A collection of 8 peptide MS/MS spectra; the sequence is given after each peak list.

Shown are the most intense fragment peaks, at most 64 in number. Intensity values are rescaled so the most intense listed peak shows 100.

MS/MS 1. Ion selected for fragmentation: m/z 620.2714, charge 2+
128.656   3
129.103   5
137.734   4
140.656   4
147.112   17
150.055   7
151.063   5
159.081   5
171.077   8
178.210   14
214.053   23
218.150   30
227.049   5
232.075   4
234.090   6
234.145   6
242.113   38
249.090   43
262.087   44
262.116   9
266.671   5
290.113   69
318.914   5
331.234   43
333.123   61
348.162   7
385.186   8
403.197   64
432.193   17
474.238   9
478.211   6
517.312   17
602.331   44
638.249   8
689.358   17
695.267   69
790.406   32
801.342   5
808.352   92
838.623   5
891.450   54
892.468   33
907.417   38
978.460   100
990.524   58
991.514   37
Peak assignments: 129.103 y1-H2O, 147.112 y1, 234.090 a2, 234.145 y2, 262.087 b2, 333.123 b3, 432.193 b4, 478.211 y4, 638.249 y5, 695.267 y6, 808.352 y7, 907.417 y8, 978.460 y9
Peptide: TC[+57.0215]AVLGC[+57.0215]EDSK, 99%
Monoisotopic mass: 1238.5271 Da | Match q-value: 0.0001 | Source protein: THAP domain-containing protein 1-like (LOC113500126, A0A7E5W7L2)

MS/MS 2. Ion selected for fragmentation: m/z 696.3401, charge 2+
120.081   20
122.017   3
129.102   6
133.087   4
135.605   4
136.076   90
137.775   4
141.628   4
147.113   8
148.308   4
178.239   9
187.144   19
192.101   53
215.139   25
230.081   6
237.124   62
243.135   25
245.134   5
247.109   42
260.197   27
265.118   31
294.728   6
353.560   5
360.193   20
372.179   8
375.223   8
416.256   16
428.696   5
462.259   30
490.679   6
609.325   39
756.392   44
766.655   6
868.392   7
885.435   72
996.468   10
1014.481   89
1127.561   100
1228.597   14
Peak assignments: 120.081 Imm-F, 129.102 y1-H2O, 136.076 Imm-Y, 147.113 y1, 187.144 TL-CO internal, 215.139 TL internal, 237.124 a2, 243.135 LE internal, 247.109 b2-H2O, 260.197 y2, 265.118 b2, 360.193 b3-H2O, 372.179 LEE internal, 375.223 y3, 462.259 y4, 609.325 y5, 756.392 y6, 885.435 y7, 996.468 y8-H2O, 1014.481 y8, 1127.561 y9
Peptide: YTLEEFFSDLK, 99%
Monoisotopic mass: 1390.6656 Da | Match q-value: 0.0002 | Source protein: Protein diaphanous isoform X1 (LOC113502281, A0A7E5WFW2)

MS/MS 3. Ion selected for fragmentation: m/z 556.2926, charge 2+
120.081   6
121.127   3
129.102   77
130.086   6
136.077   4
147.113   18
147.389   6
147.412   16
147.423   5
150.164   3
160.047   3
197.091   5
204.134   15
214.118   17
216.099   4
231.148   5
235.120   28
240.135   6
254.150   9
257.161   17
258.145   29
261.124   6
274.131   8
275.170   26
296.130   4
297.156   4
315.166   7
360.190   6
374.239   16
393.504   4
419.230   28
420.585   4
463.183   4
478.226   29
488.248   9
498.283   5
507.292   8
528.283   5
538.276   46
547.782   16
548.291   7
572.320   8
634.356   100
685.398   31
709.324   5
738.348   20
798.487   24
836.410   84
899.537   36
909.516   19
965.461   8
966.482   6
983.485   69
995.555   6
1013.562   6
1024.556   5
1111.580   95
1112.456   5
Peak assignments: 120.081 Imm-F, 129.102 y1-H2O, 130.086 y1-NH3, 136.077 Imm-Y, 147.113 y1, 257.161 y2-H2O, 258.145 y2-NH3, 261.124 PY internal, 275.170 y2, 360.190 PYV internal, 374.239 y3, 463.183 SDPY internal, 478.226 b4, 488.248 PYVQ internal, 547.782 precursor-NH3++, 634.356 y5, 738.348 b6, 836.410 y7, 965.461 b8, 983.485 y8, 1111.580 precursor
Peptide: KFSDPYVQK, 99%
Monoisotopic mass: 1110.5710 Da | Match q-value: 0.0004

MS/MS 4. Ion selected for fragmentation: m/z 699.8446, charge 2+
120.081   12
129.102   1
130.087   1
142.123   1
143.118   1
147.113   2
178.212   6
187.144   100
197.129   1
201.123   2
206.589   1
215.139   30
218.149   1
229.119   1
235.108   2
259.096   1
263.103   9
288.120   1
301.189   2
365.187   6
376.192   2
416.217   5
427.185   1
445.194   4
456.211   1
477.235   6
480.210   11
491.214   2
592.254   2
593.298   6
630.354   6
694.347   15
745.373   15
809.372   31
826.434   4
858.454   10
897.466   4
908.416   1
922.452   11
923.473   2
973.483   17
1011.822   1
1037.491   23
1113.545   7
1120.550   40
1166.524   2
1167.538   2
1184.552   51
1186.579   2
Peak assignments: 120.081 Imm-F, 129.102 y1-H2O, 130.087 y1-NH3, 147.113 y1, 187.144 a2, 197.129 b2-H2O, 201.123 y2-NH3, 215.139 b2, 218.149 y2, 229.119 DI internal, 235.108 FD-CO internal, 263.103 FD internal, 301.189 y3-CH4SO, 365.187 y3, 416.217 y4-CH4SO, 445.194 DIDT internal, 477.235 b4, 480.210 y4, 491.214 FDID internal, 593.298 y5, 694.347 y6, 745.373 y7-CH4SO, 809.372 y7, 858.454 y8-CH4SO, 922.452 y8, 973.483 y9-CH4SO, 1037.491 y9, 1120.550 y10-CH4SO, 1166.524 y10-H2O, 1167.538 y10-NH3, 1184.552 y10
Peptide: TIFDIDTIDM[+15.9949]AK, 99%
Monoisotopic mass: 1397.6748 Da | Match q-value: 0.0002 | Source protein: ATP-dependent RNA helicase (LOC113496753, A0A7E5VUR3)

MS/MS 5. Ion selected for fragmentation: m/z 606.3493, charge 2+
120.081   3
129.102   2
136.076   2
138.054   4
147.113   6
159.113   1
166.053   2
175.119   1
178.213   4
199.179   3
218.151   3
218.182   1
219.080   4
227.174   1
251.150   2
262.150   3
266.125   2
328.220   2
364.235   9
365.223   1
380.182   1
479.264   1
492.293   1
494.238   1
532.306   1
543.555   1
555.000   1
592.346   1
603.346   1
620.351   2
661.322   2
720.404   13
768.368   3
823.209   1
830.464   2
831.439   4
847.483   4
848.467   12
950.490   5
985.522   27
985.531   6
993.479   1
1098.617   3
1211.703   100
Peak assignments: 120.081 Imm-F, 129.102 y1-H2O, 147.113 y1, 199.179 a2, 218.151 y2, 227.174 b2, 364.235 b3, 365.223 y3, 479.264 y4, 492.293 b4, 592.346 y5, 620.351 b6, 720.404 y7, 830.464 b8-NH3, 831.439 y8-NH3, 847.483 b8, 848.467 y8, 985.522 y9, 1098.617 y10
Peptide: LLHQGAINFAK, 99%
Monoisotopic mass: 1210.6822 Da | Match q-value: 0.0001

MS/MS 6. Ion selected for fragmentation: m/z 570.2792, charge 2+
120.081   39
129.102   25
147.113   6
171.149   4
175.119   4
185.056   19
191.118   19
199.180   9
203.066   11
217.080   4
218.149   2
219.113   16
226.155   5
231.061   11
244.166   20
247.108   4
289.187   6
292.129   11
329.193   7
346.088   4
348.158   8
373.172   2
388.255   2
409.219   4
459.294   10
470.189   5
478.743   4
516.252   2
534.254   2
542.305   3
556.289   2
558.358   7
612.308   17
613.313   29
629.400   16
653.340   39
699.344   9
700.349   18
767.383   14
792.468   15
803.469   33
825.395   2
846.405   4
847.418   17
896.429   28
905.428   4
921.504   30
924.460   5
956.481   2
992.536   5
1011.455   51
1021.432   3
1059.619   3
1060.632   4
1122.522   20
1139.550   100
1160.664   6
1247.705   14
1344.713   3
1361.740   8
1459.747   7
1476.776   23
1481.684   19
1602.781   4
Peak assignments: 120.081 Imm-F, 175.119 y1, 373.172 b3, 409.219 y3, 470.189 b4-NH3, 556.289 y4, 653.340 y5, 767.383 y6, 896.429 y7, 1011.455 y8, 1139.550 precursor
Peptide: KDENPFSFR, 99%
Monoisotopic mass: 1138.5407 Da | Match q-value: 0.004

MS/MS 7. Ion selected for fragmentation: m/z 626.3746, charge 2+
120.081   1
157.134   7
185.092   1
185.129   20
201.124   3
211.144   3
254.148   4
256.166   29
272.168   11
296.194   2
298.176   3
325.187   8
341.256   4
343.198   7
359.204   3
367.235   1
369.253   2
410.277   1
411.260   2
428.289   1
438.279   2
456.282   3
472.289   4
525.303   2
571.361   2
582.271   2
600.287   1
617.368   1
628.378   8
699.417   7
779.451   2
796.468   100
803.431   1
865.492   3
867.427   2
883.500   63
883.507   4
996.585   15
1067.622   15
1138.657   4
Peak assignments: 157.134 a2, 185.092 SP internal, 185.129 b2, 201.124 LS internal, 256.166 b3, 272.168 y2, 298.176 LSP internal, 325.187 PAGV internal, 341.256 a4, 343.198 AALS internal, 359.204 y3, 369.253 b4, 428.289 a5, 456.282 b5, 472.289 y4, 525.303 PAGVLS internal, 571.361 y5, 617.368 precursor-H2O++, 628.378 y6, 699.417 y7, 796.468 y8, 865.492 y9-H2O, 883.500 y9, 996.585 y10, 1067.622 y11, 1138.657 y12
Peptide: LAALSPAGVLSPR, 99%
Monoisotopic mass: 1250.7347 Da | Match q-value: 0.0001 | Source protein: Leucine-rich repeat flightless-interacting protein 2 isoform X1 (LOC113504453, A0A7E5WP99)

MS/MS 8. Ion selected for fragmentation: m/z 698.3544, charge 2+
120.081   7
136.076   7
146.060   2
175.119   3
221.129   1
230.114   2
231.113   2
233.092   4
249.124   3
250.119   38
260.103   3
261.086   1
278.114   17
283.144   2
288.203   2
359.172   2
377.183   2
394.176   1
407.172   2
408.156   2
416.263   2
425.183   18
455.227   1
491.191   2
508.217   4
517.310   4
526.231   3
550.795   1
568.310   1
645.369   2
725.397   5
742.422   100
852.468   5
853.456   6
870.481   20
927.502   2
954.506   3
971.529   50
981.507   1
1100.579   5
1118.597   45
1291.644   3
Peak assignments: 120.081 Imm-F, 136.076 Imm-Y, 175.119 y1, 221.129 FT-CO internal, 230.114 TQ internal, 231.113 FT-H2O internal, 249.124 FT internal, 250.119 a2, 260.103 b2-H2O, 261.086 b2-NH3, 278.114 b2, 288.203 y2, 359.172 FTQ-H2O internal, 377.183 FTQ internal, 407.172 b3-H2O, 408.156 b3-NH3, 416.263 y3, 425.183 b3, 455.227 TQPQ internal, 508.217 b4-H2O, 517.310 y4, 526.231 b4, 550.795 y9-H2O++, 568.310 PQTQL internal, 645.369 y5, 725.397 y6-NH3, 742.422 y6, 852.468 y7-H2O, 853.456 y7-NH3, 870.481 y7, 954.506 y8-NH3, 971.529 y8, 1100.579 y9-H2O, 1118.597 y9
Peptide: NYFTQPQTQLR, 99%
Monoisotopic mass: 1394.6943 Da | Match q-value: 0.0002

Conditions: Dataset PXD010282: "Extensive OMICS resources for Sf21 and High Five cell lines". Species in the dataset: Spodoptera frugiperda and Trichoplusia ni. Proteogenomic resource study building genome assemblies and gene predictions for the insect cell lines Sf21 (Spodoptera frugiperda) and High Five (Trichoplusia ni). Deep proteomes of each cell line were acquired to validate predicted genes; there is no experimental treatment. The protease used was trypsin. Peaks come from MaxQuant's processed lists, in which most multiply charged fragments are given as 1+.